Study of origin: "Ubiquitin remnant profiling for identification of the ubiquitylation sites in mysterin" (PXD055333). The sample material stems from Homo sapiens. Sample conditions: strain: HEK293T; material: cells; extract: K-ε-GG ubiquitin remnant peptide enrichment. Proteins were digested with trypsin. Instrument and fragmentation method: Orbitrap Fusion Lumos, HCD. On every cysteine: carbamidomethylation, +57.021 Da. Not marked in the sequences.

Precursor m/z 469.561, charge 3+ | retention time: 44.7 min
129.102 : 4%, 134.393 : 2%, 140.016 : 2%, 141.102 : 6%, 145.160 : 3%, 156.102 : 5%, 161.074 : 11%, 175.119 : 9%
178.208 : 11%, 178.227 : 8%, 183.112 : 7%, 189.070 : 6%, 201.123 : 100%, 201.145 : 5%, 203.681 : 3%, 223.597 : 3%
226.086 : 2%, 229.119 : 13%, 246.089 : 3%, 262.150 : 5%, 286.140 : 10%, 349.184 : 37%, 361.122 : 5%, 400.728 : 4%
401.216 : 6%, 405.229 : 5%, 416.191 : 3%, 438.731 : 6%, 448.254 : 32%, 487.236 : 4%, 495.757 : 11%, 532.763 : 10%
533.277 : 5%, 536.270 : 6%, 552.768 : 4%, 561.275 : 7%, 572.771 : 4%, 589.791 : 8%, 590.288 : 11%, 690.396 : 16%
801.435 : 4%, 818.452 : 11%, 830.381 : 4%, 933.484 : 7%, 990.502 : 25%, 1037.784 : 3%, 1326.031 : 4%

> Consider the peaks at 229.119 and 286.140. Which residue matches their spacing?
Gap: 57.021 | Match: glycine (G) | Residue mass: 57.021

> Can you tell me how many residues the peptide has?
It contains 12 residues.

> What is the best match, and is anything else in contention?
DLGMGDQK(+114.04)VSSR
Chance of being right: 99%

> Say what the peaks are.
- GM-CO internal, 161.074
- y1+, 175.119
- GM internal, 189.070
- a2+, 201.123
- b2+, 229.119
- y2+, 262.150
- b3+, 286.140
- y3+, 349.184
- GMGD internal, 361.122
- y6-H2O++, 400.728
- y6-NH3++, 401.216
- y4+, 448.254
- y8-NH3++, 487.236
- y8++, 495.757
- y9-NH3++, 552.768
- y9++, 561.275
- y10++, 589.791
- y10++ isotope, 590.288
- y5+, 690.396
- y6-NH3+, 801.435
- y6+, 818.452
- y7+, 933.484
- y8+, 990.502

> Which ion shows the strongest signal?
The ion a2+ gives the peak at m/z 201.123; it corresponds to the first 2 residues (DL), charge 1+, minus CO.

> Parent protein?
Sodium/hydrogen exchanger 7 (SLC9A7, Q96T83), residues 702 to 713.

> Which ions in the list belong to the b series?
b2 and b3.